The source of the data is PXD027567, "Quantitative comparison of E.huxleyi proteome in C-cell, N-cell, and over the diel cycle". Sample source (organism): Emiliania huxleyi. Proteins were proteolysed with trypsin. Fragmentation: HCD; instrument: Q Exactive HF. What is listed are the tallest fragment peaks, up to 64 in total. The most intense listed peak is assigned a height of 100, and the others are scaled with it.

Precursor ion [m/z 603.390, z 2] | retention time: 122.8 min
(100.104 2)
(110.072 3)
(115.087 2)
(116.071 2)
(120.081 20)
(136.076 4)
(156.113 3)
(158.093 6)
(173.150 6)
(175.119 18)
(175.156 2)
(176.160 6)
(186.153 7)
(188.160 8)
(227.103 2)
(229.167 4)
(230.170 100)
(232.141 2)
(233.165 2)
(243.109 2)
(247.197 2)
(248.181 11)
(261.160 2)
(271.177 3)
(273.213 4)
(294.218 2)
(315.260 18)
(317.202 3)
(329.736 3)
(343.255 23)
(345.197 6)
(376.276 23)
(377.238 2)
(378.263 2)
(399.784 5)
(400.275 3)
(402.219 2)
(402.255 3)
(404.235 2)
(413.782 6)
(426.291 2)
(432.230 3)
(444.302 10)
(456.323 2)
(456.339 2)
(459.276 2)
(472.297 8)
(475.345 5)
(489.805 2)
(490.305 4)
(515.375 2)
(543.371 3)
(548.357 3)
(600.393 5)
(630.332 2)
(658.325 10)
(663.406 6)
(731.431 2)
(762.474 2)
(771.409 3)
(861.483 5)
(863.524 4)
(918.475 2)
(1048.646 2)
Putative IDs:
#1 (tmt)-ITVGMVK(tmt)	99%
Modified residues: a TMT 6/10/11-plex tag on the N-terminus and a TMT 6/10/11-plex tag on K7; Elemental formula: C49[13C]8H102N10[15N]2O13S; Theoretical neutral mass: 1204.7619 Da; Share of listed intensity explained: 49%; Bonds covered: 6 of 6; Order not fixed by the main ion series: none
Annotation:
m/z 376.276: y1
m/z 475.345: y2
m/z 663.406: y4
m/z 762.474: y5
m/z 863.524: y6
m/z 343.255: b1
m/z 444.302: b2
m/z 543.371: b3
m/z 600.393: b4
m/z 731.431: b5
m/z 426.291: b2-H2O
m/z 315.260: a1
m/z 515.375: a3
m/z 230.170: cleaved tag